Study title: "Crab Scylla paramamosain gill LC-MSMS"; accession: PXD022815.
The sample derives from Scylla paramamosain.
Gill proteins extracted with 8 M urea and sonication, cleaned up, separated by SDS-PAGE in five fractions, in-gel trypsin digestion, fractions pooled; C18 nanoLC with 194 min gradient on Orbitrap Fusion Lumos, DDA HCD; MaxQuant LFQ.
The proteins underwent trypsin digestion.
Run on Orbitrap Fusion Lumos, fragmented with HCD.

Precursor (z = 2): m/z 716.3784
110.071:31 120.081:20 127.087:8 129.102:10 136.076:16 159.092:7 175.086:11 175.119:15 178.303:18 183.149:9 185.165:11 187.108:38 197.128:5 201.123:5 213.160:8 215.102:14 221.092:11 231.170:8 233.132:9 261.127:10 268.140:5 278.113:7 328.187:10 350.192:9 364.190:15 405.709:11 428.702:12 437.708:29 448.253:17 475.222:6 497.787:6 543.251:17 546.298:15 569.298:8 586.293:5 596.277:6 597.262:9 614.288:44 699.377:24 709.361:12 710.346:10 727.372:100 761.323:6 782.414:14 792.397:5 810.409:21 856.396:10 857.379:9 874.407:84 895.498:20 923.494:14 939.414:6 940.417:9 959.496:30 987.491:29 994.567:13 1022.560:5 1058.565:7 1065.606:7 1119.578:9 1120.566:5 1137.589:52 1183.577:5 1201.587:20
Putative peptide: QREEALM[Oxidation]LVDVL - 99%
Modified residues: oxidation on M7; Chemical formula: C61H106N16O21S; Monoisotopic mass: 1430.7439 Da; Precursor mass error: -1.2 ppm; Bonds covered: 6 of 11; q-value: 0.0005; Measured neutral mass: 1430.742 Da; Termini: one end was not made by the enzyme; Order not fixed by the main ion series: Q1-E4, V9-D10, V11-L12
Fragment annotation: 231.170 (y2+); 543.251 (b4+); 614.288 (b5+); 727.372 (b6+); 364.190 (b6++); 874.407 (b7+); 437.708 (b7++); 987.491 (b8+); 1201.587 (b10+); 213.160 (y2-H2O+); 328.187 (y3-H2O+); 268.140 (b2-NH3+); 596.277 (b5-H2O+); 597.262 (b5-NH3+); 709.361 (b6-H2O+); 710.346 (b6-NH3+); 810.409 (b7-CH4SO+); 856.396 (b7-H2O+); 857.379 (b7-NH3+); 428.702 (b7-H2O++); 923.494 (b8-CH4SO+); 1022.560 (b9-CH4SO+); 1137.589 (b10-CH4SO+); 1183.577 (b10-H2O+); 586.293 (a5+); 699.377 (a6+); 959.496 (a8+); 187.108 (internal VD-CO); 215.102 (internal VD); 233.132 (internal LM[Oxidation]-CO); 261.127 (internal LM[Oxidation]); 475.222 (internal M[Oxidation]LVD)